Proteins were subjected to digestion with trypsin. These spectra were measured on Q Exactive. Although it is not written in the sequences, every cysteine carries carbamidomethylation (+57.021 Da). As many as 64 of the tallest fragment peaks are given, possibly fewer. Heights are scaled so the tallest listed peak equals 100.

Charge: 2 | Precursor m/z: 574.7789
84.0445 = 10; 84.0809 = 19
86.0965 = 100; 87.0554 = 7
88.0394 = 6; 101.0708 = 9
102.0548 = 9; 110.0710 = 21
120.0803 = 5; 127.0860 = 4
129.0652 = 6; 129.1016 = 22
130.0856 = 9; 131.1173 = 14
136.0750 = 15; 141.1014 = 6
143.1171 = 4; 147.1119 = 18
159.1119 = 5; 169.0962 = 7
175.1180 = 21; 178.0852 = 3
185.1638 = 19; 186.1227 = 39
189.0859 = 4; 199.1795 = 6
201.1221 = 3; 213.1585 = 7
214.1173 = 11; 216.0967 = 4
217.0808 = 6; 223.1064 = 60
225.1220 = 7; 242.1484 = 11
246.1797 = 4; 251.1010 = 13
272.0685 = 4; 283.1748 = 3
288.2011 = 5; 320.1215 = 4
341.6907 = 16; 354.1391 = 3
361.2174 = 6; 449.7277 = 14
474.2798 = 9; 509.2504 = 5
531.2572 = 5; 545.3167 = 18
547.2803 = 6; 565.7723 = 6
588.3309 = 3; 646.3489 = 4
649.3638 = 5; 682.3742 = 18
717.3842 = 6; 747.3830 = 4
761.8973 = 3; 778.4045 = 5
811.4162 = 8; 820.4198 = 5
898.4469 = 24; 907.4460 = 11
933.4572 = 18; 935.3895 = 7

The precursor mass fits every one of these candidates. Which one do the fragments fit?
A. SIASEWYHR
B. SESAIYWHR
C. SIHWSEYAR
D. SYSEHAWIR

D = SYSEHAWIR. Matching the b and y ions to the spectrum gives 3 for A, 3 for B, 3 for C and 11 for D.

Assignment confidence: 0.99
Interpreted peaks:
L/I immonium 86.0965
a2 223.1064
y7 898.4469
y1 175.1180
H immonium 110.0710
y4 545.3167
y5 682.3742
y5²⁺ 341.6907
Y immonium 136.0750
y7²⁺ 449.7277
b2 251.1010
E-H2O immonium 84.0445
E immonium 102.0548
y3 474.2798
y6 811.4162
p-H2O²⁺ 565.7723
int SE 217.0808
y8²⁺ 531.2572
y2 288.2011
b3-H2O 320.1215
int SE-CO 189.0859
int SEH 354.1391